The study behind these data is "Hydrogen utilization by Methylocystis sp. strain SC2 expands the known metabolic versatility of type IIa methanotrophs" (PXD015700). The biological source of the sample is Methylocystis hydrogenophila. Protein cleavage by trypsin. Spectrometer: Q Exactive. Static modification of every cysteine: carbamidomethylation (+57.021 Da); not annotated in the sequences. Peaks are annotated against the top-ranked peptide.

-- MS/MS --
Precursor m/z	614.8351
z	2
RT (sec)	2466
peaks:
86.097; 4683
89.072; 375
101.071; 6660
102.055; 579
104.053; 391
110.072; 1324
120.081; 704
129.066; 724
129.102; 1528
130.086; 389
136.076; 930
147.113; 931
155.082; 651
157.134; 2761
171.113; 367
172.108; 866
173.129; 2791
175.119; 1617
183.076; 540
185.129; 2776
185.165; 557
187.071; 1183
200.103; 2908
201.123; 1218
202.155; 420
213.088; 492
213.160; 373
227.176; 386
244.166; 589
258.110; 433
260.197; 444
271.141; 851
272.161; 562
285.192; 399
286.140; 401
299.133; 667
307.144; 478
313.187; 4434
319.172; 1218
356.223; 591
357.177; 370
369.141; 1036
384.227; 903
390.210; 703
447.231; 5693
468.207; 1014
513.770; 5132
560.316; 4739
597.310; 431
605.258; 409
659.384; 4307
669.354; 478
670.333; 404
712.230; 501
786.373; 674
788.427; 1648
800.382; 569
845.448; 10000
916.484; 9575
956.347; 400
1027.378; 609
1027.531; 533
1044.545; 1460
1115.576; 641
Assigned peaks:
y1 +R: 175.119
y3 +GS: 319.172
y4 +A: 390.210
y5 +G: 447.231
y6 +L: 560.316
y7 +V: 659.384
y8 +E: 788.427
y9 +G: 845.448
y10 +A: 916.484
y11 +Q: 1044.545
y12 +A: 1115.576
b2 +LA: 185.129
b3 +Q: 313.187
b4 +A: 384.227
b7 +GEV: 669.354
y11-H2O++: 513.770
a2: 157.134
a3: 285.192
int. AG: 129.066
int. LG: 171.113
int. AQ-CO: 172.108
int. VL-CO: 185.165
int. GE: 187.071
int. AQ: 200.103
int. VL: 213.160
int. AGE: 258.110
int. AQA: 271.141
int. GEV: 286.140
int. AGEV: 357.177
immonium L/I: 86.097
immonium Q: 101.071
immonium E: 102.055
Shortlist:
1. LAQAGEVLGAGSR - 99%
Precursor error: -1.2 ppm
Bond coverage: 11 of 12
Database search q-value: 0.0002
Neutral mass: 1227.656 Da
Order taken from the database: G11-S12